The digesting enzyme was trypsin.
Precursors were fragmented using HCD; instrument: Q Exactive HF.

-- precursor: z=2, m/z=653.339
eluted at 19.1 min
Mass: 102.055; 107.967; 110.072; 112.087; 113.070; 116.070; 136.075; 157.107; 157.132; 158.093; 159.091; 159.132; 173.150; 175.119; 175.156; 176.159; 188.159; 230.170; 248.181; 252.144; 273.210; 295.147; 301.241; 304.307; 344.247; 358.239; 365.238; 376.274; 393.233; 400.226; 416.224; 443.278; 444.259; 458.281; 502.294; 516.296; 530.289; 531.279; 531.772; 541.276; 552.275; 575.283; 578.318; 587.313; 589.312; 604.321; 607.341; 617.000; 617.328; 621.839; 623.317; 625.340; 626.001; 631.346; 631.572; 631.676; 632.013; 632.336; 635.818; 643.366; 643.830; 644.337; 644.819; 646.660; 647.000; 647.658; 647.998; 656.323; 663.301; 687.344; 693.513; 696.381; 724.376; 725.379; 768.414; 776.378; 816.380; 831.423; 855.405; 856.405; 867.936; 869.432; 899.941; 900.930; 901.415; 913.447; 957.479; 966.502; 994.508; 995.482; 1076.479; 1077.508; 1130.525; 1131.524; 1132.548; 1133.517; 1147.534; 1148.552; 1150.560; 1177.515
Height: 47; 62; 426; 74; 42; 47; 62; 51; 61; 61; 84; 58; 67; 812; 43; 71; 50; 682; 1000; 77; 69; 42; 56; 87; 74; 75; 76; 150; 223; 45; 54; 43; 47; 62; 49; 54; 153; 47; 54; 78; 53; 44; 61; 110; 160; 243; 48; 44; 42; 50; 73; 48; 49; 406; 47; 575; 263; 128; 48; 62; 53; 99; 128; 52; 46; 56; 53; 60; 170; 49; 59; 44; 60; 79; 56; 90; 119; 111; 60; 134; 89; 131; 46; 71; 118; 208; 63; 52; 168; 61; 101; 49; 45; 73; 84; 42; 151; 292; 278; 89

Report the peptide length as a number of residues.
The peptide is 8 residues long.

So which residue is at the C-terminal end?
The residue is arginine (R).

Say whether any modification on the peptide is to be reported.
Yes, list a TMT 6/10/11-plex tag on the N-terminus.

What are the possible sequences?
(+229.16)-YHLGMYHR
Probability: 99%

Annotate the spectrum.
175.119 (y1), 663.301 (y5), 776.378 (y6), 913.447 (y7), 393.233 (b1), 530.289 (b2), 643.366 (b3), 831.423 (b5), 416.224 (b5^2), 994.508 (b6), 157.107 (y1-H2O), 158.093 (y1-NH3), 295.147 (y2-NH3), 365.238 (a1), 502.294 (a2), 966.502 (a6), 644.337 (precursor-H2O^2), 644.819 (precursor-NH3^2), 110.072 (H immonium), 112.087 (R-NH3 immonium), 136.075 (Y immonium), 230.170 (whole tag)

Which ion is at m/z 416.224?
m/z 416.224: b5^2, the first 5 residues (YHLGM), charge 2+.